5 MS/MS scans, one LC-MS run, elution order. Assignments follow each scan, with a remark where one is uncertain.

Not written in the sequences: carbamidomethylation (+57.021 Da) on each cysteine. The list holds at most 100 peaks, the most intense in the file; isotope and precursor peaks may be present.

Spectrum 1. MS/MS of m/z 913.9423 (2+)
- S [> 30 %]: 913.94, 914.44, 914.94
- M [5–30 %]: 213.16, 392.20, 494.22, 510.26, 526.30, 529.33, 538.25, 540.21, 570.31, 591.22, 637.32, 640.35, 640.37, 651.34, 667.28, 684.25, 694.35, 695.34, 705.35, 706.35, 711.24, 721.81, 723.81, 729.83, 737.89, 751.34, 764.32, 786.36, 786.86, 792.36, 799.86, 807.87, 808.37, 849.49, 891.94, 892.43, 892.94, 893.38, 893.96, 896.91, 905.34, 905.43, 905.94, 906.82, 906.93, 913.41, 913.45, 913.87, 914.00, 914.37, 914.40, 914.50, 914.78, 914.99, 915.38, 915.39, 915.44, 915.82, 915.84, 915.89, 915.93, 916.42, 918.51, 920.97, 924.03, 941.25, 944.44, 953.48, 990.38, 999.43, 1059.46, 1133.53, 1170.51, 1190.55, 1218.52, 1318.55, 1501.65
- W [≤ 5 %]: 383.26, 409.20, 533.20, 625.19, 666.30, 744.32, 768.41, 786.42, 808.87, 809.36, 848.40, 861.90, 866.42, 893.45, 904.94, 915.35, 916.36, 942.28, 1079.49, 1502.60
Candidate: IVLGQEQDSYGGK(carb)FDK, 75%; or IVLGQEQDSYGGKFDK(carb), 15%
The doubt is over which residue is modified.
What each peak is, assuming the first: 913.94 is parent 2+, 808.37 is y14 2+ iso1, 807.87 is y14 2+, 944.44 is y8, 694.35 is y6, 905.43 is parent-NH3 2+, 637.32 is y5, 1170.51 is y10-NH3, 1133.53 is b10, 213.16 is b2, 640.37 is b6, 1501.65 is y13, 1059.46 is y9, 1190.55 is b11, 905.94 is parent-NH3 2+ iso1, 904.94 is parent-H2O 2+, 848.40 is y15-H2O 2+, 409.20 is y3, 383.26 is b4, 808.87 is y14 2+ iso2, 768.41 is b7, 866.42 is b8-NH3

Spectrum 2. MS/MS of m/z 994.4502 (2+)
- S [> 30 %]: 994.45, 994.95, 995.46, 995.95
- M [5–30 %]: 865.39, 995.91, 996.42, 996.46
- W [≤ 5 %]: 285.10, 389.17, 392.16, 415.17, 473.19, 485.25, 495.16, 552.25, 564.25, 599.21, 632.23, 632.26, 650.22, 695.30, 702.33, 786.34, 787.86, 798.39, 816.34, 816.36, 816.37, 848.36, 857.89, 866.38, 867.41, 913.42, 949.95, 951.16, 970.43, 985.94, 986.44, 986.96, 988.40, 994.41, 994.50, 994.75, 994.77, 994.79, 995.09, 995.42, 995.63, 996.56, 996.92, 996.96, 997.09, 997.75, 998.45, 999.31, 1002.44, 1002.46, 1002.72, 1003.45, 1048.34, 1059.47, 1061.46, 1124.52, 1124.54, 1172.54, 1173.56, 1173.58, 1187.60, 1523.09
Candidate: NNWGGSLSLGHPFGATGCR, 90%
Mass error: -13.1 ppm; Bonds covered: 7 of 18; Peptide ends: one end was not made by the enzyme
What each peak is: 994.45 is parent 2+, 865.39 is y8, 986.44 is parent-NH3 2+ iso1, 415.17 is b3, 1059.47 is y10, 985.94 is parent-NH3 2+, 816.36 is b8, 564.25 is y5, 1172.54 is y11, 392.16 is y3, 599.21 is b6-NH3, 1002.46 is y9, 848.36 is y8-NH3

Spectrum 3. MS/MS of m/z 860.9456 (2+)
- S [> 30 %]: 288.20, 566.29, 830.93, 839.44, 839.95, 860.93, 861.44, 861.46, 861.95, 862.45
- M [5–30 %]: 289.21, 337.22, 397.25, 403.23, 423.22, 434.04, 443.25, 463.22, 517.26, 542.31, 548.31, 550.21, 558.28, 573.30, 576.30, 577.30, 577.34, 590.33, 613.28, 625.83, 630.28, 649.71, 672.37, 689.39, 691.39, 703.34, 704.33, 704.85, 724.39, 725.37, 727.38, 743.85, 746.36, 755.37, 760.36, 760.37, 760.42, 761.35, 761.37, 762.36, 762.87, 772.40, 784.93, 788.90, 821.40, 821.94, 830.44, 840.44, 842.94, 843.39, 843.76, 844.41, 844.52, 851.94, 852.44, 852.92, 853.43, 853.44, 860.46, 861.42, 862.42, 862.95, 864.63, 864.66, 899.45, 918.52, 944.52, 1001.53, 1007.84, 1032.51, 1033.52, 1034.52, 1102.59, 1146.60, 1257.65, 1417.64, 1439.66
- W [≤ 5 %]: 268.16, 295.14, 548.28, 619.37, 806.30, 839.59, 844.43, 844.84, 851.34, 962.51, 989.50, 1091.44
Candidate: VLETVFDEVIMVDVL, 70%; or another sequence or form, 30%
What each peak is: 1032.51 is b9, 558.28 is y5-H2O, 576.30 is y5, 851.94 is parent-H2O 2+, 443.25 is b4, 542.31 is b5, 577.30 is y5 iso1, 689.39 is b6

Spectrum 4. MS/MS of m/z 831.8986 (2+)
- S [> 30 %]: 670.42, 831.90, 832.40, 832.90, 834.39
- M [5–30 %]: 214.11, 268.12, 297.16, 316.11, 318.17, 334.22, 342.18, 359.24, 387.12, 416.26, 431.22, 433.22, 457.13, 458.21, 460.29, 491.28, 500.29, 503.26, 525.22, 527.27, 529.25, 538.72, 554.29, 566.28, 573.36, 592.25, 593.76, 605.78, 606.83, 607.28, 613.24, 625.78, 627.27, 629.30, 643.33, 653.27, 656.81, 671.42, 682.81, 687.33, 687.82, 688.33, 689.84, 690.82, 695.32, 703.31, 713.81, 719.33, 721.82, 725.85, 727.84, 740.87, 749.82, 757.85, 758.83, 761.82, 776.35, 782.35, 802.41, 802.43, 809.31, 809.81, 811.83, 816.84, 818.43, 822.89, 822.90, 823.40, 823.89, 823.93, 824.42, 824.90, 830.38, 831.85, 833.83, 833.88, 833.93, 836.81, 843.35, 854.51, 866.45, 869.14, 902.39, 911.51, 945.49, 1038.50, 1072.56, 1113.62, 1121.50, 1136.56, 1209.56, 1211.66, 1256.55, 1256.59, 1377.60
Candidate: QGVFCCGPSPLTAIR, 95%
Mass error: -11.5 ppm; Bonds covered: 7 of 14; Peptide ends: one end was not made by the enzyme
What each peak is: 670.42 is y6, 592.25 is b5, 822.90 is parent-H2O 2+, 823.40 is parent-H2O 2+ iso1, 809.31 is b7, 268.12 is b3-NH3, 854.51 is y8, 460.29 is y4, 527.27 is y10-H2O 2+, 671.42 is y6 iso1, 359.24 is y3, 607.28 is y11-H2O 2+, 573.36 is y5, 689.84 is y12 2+

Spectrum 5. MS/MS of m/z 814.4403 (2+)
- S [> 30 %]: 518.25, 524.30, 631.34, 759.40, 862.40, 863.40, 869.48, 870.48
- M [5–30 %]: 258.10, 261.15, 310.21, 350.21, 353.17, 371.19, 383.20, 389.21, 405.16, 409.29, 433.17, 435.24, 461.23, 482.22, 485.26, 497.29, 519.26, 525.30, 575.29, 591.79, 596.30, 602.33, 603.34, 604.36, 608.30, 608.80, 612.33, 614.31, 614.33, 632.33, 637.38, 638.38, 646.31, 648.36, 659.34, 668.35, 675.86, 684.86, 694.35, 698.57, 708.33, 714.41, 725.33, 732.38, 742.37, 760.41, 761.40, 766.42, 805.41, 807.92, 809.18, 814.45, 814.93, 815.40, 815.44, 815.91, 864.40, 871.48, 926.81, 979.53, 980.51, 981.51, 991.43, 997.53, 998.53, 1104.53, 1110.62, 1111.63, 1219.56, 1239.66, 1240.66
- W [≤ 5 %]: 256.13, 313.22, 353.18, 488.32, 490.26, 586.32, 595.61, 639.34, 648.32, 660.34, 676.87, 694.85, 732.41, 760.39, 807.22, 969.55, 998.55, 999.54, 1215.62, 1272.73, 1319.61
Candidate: LFQELQPLYLNLH, 99%
Mass error: -6.7 ppm; Bonds covered: 7 of 12; Peptide ends: one end was not made by the enzyme
What each peak is: 869.48 is y7, 870.48 is y7 iso1, 518.25 is b4, 759.40 is b6, 631.34 is b5, 871.48 is y7 iso2, 997.53 is y8, 659.34 is y5, 1110.62 is y9, 980.51 is y8-NH3, 714.41 is internal PLYLNL, 389.21 is b3, 603.34 is a5, 519.26 is b4 iso1, 1239.66 is y10, 383.20 is y3, 371.19 is internal QEL, 998.53 is y8 iso1, 261.15 is b2, 435.24 is y7 2+, 614.31 is b5-NH3, 742.37 is b6-NH3, 1240.66 is y10 iso1, 660.34 is y5 iso1, 969.55 is b8, 999.54 is y8 iso2

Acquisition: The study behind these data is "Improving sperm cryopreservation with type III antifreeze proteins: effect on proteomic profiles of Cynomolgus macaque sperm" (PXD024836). Washed sperm were sonicated in lysis buffer, and protein was quantified by BCA and digested with trypsin. Peptides were separated on a 25 cm C18 column with a nanoElute UHPLC and analysed label-free on a timsTOF Pro in PASEF mode. The digestion used trypsin. The mass spectrometer used for acquisition was timsTOF Pro.